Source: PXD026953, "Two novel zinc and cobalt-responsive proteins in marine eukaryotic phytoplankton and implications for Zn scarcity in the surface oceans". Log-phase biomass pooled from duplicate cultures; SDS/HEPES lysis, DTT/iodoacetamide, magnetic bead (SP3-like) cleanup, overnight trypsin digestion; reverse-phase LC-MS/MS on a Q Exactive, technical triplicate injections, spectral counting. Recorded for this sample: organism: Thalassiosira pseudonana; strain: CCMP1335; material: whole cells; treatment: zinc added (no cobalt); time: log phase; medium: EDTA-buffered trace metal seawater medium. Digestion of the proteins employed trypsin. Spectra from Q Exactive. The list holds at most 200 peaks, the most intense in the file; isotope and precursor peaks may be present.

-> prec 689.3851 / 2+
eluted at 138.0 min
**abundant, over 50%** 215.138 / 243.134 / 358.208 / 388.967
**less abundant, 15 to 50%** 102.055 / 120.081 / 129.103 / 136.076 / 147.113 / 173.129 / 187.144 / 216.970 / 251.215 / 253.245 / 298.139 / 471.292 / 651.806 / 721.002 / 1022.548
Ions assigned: 147.113 = y1, 358.208 = y3, 471.292 = y4, 1022.548 = y9, 243.134 = b2, 129.103 = y1-H2O, 102.055 = a1, 215.138 = a2, 136.076 = immonium Y
Best hit: ELLSSYTILPNK
Reliability: 90%
Calculated mass: 1376.7551 Da
Error: +0.4 ppm
Bond coverage: 5 of 11
From protein: ATP-dependent zinc metalloprotease FtsH (ftsH, A0A8F0WFV0)
Residues: 656-667
Precursor neutral mass: 1376.756 Da
Stretches of unproven order: E1-L2, S4-I8, P10-N11